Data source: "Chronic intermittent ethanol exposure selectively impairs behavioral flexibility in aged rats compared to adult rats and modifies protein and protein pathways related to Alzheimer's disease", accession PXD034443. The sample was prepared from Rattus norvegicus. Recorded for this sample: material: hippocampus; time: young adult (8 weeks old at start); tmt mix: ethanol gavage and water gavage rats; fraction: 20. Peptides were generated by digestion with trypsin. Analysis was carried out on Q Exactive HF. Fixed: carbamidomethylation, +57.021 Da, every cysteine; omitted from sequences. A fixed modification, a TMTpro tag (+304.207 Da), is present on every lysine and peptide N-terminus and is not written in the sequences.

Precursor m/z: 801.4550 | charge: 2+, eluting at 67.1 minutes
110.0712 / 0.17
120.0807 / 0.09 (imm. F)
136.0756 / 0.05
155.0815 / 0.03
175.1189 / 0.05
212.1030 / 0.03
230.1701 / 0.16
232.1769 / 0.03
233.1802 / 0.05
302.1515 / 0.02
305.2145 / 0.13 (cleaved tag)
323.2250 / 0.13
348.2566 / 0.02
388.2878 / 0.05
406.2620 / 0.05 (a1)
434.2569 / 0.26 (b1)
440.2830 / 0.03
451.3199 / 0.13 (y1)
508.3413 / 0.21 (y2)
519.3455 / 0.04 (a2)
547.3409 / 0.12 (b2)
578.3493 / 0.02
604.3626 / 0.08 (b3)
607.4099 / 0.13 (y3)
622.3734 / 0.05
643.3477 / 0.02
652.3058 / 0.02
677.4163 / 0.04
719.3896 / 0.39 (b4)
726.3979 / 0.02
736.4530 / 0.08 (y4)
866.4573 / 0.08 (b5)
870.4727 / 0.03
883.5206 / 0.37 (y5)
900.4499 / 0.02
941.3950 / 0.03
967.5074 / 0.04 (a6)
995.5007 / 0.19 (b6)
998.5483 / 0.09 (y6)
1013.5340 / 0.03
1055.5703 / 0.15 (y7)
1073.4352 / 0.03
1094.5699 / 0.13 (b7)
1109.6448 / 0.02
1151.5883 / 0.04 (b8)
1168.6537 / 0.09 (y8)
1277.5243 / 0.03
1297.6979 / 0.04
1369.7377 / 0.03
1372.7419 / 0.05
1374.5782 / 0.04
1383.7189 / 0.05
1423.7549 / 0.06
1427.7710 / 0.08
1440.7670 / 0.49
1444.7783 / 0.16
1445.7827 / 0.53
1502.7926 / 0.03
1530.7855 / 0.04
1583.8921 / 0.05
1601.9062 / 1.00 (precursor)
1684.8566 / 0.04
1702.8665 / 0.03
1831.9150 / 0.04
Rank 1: EIGN[Deamidated]FEVGK (confidence 99%)
Modifications: deamidation on N4; Theoretical neutral mass: 1600.8958 Da; Bonds covered: 8 of 8; Neutral mass: 1600.895 Da